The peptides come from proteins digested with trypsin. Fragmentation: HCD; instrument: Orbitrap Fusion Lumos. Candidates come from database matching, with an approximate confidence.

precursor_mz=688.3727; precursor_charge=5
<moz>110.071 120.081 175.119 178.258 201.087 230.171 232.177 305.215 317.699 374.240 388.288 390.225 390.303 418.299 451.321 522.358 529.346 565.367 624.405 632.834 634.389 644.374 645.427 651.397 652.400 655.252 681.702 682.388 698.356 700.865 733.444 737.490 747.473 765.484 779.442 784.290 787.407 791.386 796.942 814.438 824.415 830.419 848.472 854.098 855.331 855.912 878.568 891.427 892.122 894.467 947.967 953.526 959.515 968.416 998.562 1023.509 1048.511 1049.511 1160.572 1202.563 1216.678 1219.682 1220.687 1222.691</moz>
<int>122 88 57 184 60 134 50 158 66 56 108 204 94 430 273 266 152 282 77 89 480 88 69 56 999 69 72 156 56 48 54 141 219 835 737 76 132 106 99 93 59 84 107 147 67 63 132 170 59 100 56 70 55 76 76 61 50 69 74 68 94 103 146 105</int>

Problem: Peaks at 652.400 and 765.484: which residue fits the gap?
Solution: Peak-to-peak difference 113.084; matches leucine or isoleucine (L/I), residue mass 113.084.

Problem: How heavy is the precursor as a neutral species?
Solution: Evaluating 5 × (m/z − 1.00728) gives 3436.827 Da.

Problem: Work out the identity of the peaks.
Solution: 451.321 -> y1 +K[TMTpro], 522.358 -> y2 +A, 682.388 -> y3 +C[Carbamidomethyl], 779.442 -> y4 +P, 390.225 -> y4++, 894.467 -> y5 +D, 1023.509 -> y6 +E, 1160.572 -> y7 +H, 796.942 -> y8++ +K[TMTpro], 953.526 -> y11++ +EAI, 681.702 -> y12+++ +H, 787.407 -> y15+++ +GEM, 830.419 -> y16+++ +E, 854.098 -> y17+++ +A, 418.299 -> b1 +[TMTpro]-I, 565.367 -> b2 +F, 652.400 -> b3 +S, 765.484 -> b4 +I, 878.568 -> b5 +I, 634.389 -> b3-H2O, 747.473 -> b4-H2O, 390.303 -> a1, 624.405 -> a3, 737.490 -> a4, 201.087 -> int. AE, 814.438 -> int. K[TMTpro]HED, 110.071 -> Imm-H, 120.081 -> Imm-F, 305.215 -> whole tag

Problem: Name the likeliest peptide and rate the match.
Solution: [TMTpro]-IFSIIAEGEMHEAIK[TMTpro]HEDPC[Carbamidomethyl]AK[TMTpro] (confident, 99%)

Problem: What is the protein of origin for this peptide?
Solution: Importin-5 (Ipo5, Q8BKC5), residues 1038 to 1059.

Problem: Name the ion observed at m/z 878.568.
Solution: Assignment for m/z 878.568: b5, i.e. the first 5 residues (IFSII), charge 1+.

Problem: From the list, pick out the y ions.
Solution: y1, y2, y3, y4, y5, y6, y7, y8, y11, y12, y15, y16 and y17.